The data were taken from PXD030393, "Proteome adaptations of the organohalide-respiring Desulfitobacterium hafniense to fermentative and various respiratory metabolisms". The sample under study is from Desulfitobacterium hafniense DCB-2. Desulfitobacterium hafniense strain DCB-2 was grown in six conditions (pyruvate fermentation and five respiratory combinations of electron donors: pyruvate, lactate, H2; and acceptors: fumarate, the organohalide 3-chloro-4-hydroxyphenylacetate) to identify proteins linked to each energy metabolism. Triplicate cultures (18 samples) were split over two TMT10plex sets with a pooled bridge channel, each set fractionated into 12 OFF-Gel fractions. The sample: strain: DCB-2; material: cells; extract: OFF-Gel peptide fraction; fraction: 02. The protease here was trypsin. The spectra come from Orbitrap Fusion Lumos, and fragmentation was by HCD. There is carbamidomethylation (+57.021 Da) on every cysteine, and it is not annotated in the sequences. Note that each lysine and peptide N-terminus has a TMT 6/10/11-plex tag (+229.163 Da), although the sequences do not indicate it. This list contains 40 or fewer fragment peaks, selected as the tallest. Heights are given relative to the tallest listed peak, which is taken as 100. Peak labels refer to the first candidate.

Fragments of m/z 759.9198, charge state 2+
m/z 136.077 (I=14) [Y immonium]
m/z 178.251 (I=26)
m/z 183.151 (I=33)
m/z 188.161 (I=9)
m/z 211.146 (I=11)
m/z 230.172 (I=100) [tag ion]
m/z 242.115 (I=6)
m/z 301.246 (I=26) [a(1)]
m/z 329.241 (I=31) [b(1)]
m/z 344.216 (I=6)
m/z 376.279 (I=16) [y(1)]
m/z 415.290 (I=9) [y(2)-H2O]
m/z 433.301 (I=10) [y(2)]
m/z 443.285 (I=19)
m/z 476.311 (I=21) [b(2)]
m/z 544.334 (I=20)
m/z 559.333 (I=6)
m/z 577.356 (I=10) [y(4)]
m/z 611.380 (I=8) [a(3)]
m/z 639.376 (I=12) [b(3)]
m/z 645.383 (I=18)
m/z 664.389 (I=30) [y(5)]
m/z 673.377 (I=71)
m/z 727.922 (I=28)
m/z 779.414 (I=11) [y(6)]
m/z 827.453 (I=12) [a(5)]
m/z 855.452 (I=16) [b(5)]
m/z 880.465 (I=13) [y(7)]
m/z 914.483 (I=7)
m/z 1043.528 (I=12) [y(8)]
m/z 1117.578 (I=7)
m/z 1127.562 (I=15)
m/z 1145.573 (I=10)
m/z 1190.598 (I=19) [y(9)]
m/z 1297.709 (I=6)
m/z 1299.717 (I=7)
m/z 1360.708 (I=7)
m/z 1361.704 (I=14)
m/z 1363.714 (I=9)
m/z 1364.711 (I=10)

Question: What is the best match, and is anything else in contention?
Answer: {"VFYTDSGSGK": "firm"}